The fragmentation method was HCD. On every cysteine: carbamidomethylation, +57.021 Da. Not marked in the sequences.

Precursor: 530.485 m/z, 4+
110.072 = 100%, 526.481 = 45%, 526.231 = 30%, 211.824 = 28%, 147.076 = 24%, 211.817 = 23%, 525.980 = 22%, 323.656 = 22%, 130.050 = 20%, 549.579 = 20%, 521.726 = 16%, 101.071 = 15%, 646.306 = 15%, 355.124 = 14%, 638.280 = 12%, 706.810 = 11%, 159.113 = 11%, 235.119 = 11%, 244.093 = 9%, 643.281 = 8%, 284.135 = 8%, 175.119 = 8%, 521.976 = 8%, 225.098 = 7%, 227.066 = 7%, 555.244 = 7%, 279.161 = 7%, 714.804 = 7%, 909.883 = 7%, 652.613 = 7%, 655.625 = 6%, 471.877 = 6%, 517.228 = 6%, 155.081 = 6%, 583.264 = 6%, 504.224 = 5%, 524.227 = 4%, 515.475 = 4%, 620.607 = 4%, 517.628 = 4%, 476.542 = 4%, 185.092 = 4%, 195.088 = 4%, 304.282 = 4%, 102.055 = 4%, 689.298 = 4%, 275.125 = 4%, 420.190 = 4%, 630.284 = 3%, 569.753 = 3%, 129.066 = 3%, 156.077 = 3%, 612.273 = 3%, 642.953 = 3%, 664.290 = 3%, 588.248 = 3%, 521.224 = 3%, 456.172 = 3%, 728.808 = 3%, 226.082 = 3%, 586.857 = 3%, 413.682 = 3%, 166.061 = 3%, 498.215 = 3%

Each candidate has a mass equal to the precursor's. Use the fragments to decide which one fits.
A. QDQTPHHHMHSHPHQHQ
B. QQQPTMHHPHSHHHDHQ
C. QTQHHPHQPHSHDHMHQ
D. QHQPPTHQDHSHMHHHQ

Final answer: A, QDQTPHHHMHSHPHQHQ.

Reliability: 99%
Fragment matches: 147.08 y1; 284.14 y2; 646.31 y5; 323.66 y5^2; 569.75 y9^2; 638.28 y10^2; 706.81 y11^2; 517.23 y12^3; 549.58 y13^3; 583.26 y14^3; 664.29 y16^3; 244.09 b2; 524.23 b13^3; 129.07 y1-H2O; 130.05 y1-NH3; 226.08 b2-H2O; 227.07 b2-NH3; 355.12 b3-NH3; 456.17 b4-NH3; 689.30 b6-H2O; 413.68 b7-H2O^2; 909.88 b15-NH3^2; 101.07 a1; 525.98 prec-H2O^4; 526.23 prec-NH3^4; 225.10 internal HS; 235.12 internal PH; 275.13 internal HH; 110.07 H immonium; 526.48 prec-NH3^4 M+1